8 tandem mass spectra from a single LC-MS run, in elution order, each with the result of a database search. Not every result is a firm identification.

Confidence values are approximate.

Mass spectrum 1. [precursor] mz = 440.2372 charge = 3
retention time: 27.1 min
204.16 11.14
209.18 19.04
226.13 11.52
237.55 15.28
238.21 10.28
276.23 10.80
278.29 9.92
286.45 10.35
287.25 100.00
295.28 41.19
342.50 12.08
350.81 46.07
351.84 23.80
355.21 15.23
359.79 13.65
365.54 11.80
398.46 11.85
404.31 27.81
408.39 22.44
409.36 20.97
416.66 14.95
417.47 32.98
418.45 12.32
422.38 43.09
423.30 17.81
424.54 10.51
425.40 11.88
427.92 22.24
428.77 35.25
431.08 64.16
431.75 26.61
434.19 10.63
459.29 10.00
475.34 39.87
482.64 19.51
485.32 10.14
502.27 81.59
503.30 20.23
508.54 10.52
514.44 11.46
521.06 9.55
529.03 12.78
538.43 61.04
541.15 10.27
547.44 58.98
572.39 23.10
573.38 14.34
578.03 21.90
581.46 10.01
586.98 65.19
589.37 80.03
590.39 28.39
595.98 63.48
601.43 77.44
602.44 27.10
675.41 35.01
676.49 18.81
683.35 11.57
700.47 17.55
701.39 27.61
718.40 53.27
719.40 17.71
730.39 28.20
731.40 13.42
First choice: [Delta:H(2)C(2)]-AKEFVENAKEK 85%
Error: -2.3 ppm
Intensity explained: 43%
Bond coverage: 9 of 10
Source protein: UPF0337 protein SAV0840 (SAV0840, Q99VG5)
Organism: Staphylococcus aureus
Observed mass: 1317.690 Da
Fragment matches: 276.23 -> y(2)+ +EK; 404.31 -> y(3)+ +K; 475.34 -> y(4)+ +A; 589.37 -> y(5)+ +N; 295.28 -> y(5)++; 718.40 -> y(6)+ +E; 359.79 -> y(6)++; 547.44 -> y(9)++ +EFV; 226.13 -> b(2)+ +[Delta:H(2)C(2)]-AK; 355.21 -> b(3)+ +E; 502.27 -> b(4)+ +F; 601.43 -> b(5)+ +V; 730.39 -> b(6)+ +E; 586.98 -> b(10)++; 209.18 -> b(2)-NH3+; 485.32 -> b(4)-NH3+; 503.30 -> b(4)+ isotope; 590.39 -> y(5)+ isotope; 602.44 -> b(5)+ isotope; 719.40 -> y(6)+ isotope; 731.40 -> b(6)+ isotope

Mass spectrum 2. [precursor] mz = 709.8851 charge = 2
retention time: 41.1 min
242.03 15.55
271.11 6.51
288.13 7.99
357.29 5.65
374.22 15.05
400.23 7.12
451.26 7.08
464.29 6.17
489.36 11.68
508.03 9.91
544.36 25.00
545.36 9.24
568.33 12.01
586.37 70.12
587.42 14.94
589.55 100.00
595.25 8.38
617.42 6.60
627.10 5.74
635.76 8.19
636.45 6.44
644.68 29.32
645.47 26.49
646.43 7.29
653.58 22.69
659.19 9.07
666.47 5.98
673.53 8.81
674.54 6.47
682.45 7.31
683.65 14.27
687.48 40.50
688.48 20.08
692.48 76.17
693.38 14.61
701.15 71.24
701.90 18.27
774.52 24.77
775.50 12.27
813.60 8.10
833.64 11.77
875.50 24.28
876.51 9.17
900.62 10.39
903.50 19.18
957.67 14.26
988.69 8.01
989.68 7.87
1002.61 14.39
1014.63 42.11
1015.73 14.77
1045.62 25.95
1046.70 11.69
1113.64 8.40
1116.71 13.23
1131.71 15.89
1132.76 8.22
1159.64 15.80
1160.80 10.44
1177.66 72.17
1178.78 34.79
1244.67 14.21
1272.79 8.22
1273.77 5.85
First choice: IQYGGSVKPN[Deamidated]NIK 95%
Error: -0.6 ppm
Intensity explained: 58%
Bond coverage: 11 of 12
Source protein: Triosephosphate isomerase (tpiA, A6QF83)
Organism: Staphylococcus aureus
Observed mass: 1417.756 Da
Fragment matches: 374.22 -> y(3)+ +NIK; 489.36 -> y(4)+ +N[Deamidated]; 586.37 -> y(5)+ +P; 813.60 -> y(7)+ +VK; 900.62 -> y(8)+ +S; 451.26 -> y(8)++; 957.67 -> y(9)+ +G; 1014.63 -> y(10)+ +G; 508.03 -> y(10)++; 1177.66 -> y(11)+ +Y; 589.55 -> y(11)++; 653.58 -> y(12)++ +Q; 833.64 -> b(8)+; 1045.62 -> b(10)+ +PN[Deamidated]; 1159.64 -> b(11)+ +N; 1272.79 -> b(12)+ +I; 357.29 -> y(3)-NH3+; 568.33 -> y(5)-H2O+; 687.48 -> b(7)-H2O+; 1244.67 -> a(12)+; 701.15 -> precursor-H2O++; 587.42 -> y(5)+ isotope; 688.48 -> b(7)-H2O+ isotope; 1015.73 -> y(10)+ isotope; 1046.70 -> b(10)+ isotope; 1160.80 -> b(11)+ isotope; 1178.78 -> y(11)+ isotope; 1273.77 -> b(12)+ isotope

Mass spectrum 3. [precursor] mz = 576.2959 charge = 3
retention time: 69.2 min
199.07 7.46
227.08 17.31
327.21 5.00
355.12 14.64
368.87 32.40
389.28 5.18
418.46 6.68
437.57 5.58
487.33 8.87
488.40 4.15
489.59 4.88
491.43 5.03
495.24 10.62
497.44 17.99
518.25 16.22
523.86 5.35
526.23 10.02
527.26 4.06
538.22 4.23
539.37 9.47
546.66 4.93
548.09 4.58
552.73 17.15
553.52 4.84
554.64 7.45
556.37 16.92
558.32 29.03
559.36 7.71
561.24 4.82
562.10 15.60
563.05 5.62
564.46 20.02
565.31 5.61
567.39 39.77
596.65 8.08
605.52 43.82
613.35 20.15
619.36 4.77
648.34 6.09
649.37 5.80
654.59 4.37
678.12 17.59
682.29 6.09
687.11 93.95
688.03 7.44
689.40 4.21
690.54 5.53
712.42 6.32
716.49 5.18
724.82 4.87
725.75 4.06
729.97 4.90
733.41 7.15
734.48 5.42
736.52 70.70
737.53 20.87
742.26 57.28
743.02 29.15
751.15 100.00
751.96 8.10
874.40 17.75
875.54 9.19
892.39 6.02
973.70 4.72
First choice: [Delta:H(2)C(2)]-AEQYSEGTVPLHTLR 85%
Error: -1.6 ppm
Intensity explained: 54%
Bond coverage: 9 of 14
Source protein: Small ribosomal subunit protein uS3 (rpsC, A6QJ86)
Organism: Staphylococcus aureus
Observed mass: 1725.866 Da
Fragment matches: 389.28 -> y(3)+ +TLR; 526.23 -> y(4)+ +H; 736.52 -> y(6)+ +PL; 368.87 -> y(6)++; 418.46 -> y(7)++ +V; 497.44 -> y(9)++ +GT; 562.10 -> y(10)++ +E; 605.52 -> y(11)++ +S; 687.11 -> y(12)++ +Y; 751.15 -> y(13)++ +Q; 227.08 -> b(2)+ +[Delta:H(2)C(2)]-AE; 355.12 -> b(3)+ +Q; 518.25 -> b(4)+ +Y; 892.39 -> b(8)+; 874.40 -> b(8)-H2O+; 487.33 -> b(9)-H2O++; 199.07 -> a(2)+; 327.21 -> a(3)+; 527.26 -> y(4)+ isotope; 737.53 -> y(6)+ isotope; 875.54 -> b(8)-H2O+ isotope

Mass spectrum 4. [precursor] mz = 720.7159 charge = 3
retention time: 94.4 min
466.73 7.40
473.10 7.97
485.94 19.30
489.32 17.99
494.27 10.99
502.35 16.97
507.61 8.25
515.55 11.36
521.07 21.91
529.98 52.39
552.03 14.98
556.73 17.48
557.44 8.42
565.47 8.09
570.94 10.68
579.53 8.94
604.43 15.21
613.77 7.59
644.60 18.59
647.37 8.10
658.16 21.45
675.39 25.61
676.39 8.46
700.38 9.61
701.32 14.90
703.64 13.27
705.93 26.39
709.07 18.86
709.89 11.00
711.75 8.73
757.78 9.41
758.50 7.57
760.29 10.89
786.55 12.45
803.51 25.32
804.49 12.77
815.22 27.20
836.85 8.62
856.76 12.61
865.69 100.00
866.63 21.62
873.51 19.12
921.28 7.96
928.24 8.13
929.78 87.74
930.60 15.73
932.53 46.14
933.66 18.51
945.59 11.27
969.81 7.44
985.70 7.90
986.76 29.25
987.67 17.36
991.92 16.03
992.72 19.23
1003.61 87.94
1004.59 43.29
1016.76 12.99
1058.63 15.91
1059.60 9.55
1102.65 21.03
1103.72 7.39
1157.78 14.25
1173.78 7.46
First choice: [Carbamidomethyl]-MNKTDLINAVAEQADLTKK 70%
Observed mass: 2159.126 Da
Fragment matches: 489.32 -> y(4)+; 604.43 -> y(5)+ +D; 675.39 -> y(6)+ +A; 803.51 -> y(7)+ +Q; 932.53 -> y(8)+ +E; 466.73 -> y(8)++; 1003.61 -> y(9)+ +A; 502.35 -> y(9)++; 1102.65 -> y(10)+ +V; 552.03 -> y(10)++; 1173.78 -> y(11)+ +A; 644.60 -> y(12)++ +N; 815.22 -> y(15)++ +DLI; 865.69 -> y(16)++ +T; 929.78 -> y(17)++ +K; 986.76 -> y(18)++ +N; 647.37 -> b(5)+; 873.51 -> b(7)+ +LI; 1058.63 -> b(9)+ +NA; 529.98 -> b(9)++; 579.53 -> b(10)++ +V; 985.70 -> y(9)-H2O+; 676.39 -> y(6)+ isotope; 804.49 -> y(7)+ isotope; 933.66 -> y(8)+ isotope; 1004.59 -> y(9)+ isotope; 1059.60 -> b(9)+ isotope; 1103.72 -> y(10)+ isotope

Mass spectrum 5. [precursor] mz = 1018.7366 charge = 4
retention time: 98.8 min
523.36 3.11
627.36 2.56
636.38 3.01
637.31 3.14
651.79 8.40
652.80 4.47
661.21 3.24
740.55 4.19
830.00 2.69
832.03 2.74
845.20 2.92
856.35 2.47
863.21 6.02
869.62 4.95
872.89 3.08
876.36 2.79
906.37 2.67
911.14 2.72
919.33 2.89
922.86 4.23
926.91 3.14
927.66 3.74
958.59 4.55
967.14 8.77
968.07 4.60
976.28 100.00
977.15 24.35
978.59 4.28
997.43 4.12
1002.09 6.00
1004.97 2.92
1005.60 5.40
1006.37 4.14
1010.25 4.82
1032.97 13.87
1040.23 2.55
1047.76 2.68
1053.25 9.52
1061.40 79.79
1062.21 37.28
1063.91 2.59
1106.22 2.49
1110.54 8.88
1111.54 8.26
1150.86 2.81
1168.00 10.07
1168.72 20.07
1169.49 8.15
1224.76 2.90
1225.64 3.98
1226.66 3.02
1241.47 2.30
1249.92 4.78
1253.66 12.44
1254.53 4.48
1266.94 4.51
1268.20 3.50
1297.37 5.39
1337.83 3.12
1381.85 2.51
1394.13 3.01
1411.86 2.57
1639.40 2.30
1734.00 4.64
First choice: YYNK[Label:13C(6)15N(2)]YPTTQIEASGLDVGLPEGQMGNSEVGHMNIGAGR[Label:13C(6)15N(4)] 90%
Error: -1.2 ppm
Intensity explained: 44%
Bond coverage: 4 of 37
Source protein: 2,3-bisphosphoglycerate-independent phosphoglycerate mutase (gpmI, P64269)
Organism: Staphylococcus aureus
Observed mass: 4070.917 Da
Fragment matches: 976.28 -> y(19)++; 1032.97 -> y(20)++ +L; 1168.00 -> y(23)++ +DVG; 1224.76 -> y(24)++ +L; 869.62 -> b(15)++; 1004.97 -> b(18)++ +DVG; 967.14 -> y(19)-H2O++; 1061.40 -> y(21)++ or b(19)++; 1110.54 -> y(22)++ or b(20)++

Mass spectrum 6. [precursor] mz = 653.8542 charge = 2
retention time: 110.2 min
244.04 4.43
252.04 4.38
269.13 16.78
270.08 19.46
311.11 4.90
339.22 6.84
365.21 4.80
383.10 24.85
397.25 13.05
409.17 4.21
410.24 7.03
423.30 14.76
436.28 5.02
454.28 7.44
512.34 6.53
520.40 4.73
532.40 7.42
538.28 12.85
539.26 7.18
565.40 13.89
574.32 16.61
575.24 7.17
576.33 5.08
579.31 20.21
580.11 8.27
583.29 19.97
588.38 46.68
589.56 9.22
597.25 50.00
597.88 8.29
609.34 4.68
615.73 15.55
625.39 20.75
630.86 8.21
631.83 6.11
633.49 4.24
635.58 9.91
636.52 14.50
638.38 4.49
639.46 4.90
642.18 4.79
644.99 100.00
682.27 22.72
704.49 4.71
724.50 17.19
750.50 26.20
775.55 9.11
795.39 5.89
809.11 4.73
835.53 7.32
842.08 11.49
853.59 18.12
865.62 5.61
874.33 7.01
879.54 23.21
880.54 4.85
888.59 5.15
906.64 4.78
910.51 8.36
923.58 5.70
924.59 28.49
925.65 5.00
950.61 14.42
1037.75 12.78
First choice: [Delta:H(2)C(2)]-ENLAEVLDKHL 80%
Observed mass: 1305.694 Da
Fragment matches: 269.13 -> y(2)+ +HL; 397.25 -> y(3)+ +K; 512.34 -> y(4)+ +D; 625.39 -> y(5)+ +L; 724.50 -> y(6)+ +V; 853.59 -> y(7)+ +E; 924.59 -> y(8)+ +A; 1037.75 -> y(9)+ +L; 270.08 -> b(2)+ +[Delta:H(2)C(2)]-EN; 383.10 -> b(3)+ +L; 454.28 -> b(4)+ +A; 583.29 -> b(5)+ +E; 682.27 -> b(6)+ +V; 795.39 -> b(7)+ +L; 910.51 -> b(8)+ +D; 588.38 -> b(10)++ +KH; 835.53 -> y(7)-H2O+; 906.64 -> y(8)-H2O+; 252.04 -> b(2)-H2O+; 365.21 -> b(3)-H2O+; 436.28 -> b(4)-H2O+; 565.40 -> b(5)-H2O+; 644.99 -> precursor-H2O++; 925.65 -> y(8)+ isotope

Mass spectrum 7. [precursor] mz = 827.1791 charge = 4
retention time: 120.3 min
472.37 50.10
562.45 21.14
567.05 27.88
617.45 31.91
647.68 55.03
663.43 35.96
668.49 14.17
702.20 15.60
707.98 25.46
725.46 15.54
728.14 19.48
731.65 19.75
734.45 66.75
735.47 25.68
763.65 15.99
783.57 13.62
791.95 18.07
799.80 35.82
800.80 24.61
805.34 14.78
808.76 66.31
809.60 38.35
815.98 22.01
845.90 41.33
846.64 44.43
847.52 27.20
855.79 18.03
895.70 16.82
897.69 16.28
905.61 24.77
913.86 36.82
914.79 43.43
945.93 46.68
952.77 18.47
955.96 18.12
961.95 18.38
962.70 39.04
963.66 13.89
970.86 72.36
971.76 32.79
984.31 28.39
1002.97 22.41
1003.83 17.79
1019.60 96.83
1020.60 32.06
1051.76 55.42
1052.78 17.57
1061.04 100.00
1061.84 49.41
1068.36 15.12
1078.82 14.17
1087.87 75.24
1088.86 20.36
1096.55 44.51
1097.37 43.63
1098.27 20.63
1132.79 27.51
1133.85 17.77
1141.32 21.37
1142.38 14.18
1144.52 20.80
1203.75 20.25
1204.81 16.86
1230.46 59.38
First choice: [Delta:H(2)C(2)]-KGFIPVNDKFETNVPNIYAIGDIATSHYR 70%
Observed mass: 3304.687 Da
Fragment matches: 562.45 -> y(4)+; 663.43 -> y(5)+ +T; 734.45 -> y(6)+ +A; 847.52 -> y(7)+ +I; 962.70 -> y(8)+ +D; 1019.60 -> y(9)+ +G; 567.05 -> y(10)++ +I; 1203.75 -> y(11)+ +A; 845.90 -> y(15)++; 895.70 -> y(16)++ +V; 952.77 -> y(17)++ +N; 1002.97 -> y(18)++ +T; 1141.32 -> y(20)++ +FE; 945.93 -> y(25)+++; 472.37 -> b(4)+; 668.49 -> b(6)+ +PV; 897.69 -> b(8)+ +ND; 808.76 -> b(14)++; 970.86 -> b(17)++ +PNI; 647.68 -> b(17)+++; 1087.87 -> b(19)++ +YA; 1144.52 -> b(20)++ +I; 1230.46 -> b(22)++ +GD; 1078.82 -> b(19)-H2O++; 1132.79 -> y(10)+ or y(20)-NH3++; 735.47 -> y(6)+ isotope; 963.66 -> y(8)+ isotope; 1020.60 -> y(9)+ isotope; 1204.81 -> y(11)+ isotope

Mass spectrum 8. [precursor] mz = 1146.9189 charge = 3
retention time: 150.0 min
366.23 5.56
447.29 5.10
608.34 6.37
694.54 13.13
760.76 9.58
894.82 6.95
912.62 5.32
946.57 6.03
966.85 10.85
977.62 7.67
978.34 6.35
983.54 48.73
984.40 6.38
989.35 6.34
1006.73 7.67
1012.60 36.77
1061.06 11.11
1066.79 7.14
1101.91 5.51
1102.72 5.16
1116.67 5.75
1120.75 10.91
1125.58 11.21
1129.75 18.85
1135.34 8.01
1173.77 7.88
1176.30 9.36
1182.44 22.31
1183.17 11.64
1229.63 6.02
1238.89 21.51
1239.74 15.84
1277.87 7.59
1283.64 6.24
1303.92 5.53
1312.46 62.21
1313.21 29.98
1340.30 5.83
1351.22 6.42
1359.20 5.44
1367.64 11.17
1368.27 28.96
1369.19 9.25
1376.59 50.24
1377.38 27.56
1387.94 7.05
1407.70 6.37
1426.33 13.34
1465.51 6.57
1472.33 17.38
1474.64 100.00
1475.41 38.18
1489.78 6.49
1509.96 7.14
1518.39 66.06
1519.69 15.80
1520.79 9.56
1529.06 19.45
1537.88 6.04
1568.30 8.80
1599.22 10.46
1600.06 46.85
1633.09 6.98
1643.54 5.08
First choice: QLYSPVQFINSTEWLIDQGVDHFIEIGPGK[Label:13C(6)15N(2)] 90%
Error: -1.1 ppm
Intensity explained: 45%
Bond coverage: 12 of 29
Observed mass: 3437.735 Da
Fragment matches: 366.23 -> y(4)+; 608.34 -> y(6)+ +EI; 1120.75 -> y(10)+; 1519.69 -> y(14)+; 760.76 -> y(14)++; 966.85 -> y(17)++ +WLI; 1182.44 -> y(21)++; 1238.89 -> y(22)++ +I; 1312.46 -> y(23)++ +F; 1376.59 -> y(24)++ +Q; 1474.64 -> y(26)++ +PV; 983.54 -> y(26)+++; 1012.60 -> y(27)+++ +S; 1599.22 -> y(28)++ +Y; 1066.79 -> y(28)+++; 1229.63 -> y(22)-H2O++; 946.57 -> b(8)-NH3+; 1489.78 -> b(13)-H2O+; 1367.64 -> y(24)-NH3++ or y(24)-H2O++; 1520.79 -> y(14)+ isotope

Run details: The sample was taken from Staphylococcus aureus subsp. aureus str. Newman. Digestion was done with trypsin. Fragmentation used: CID. Fragments were measured at unit resolution, so match them within 0.5 m/z.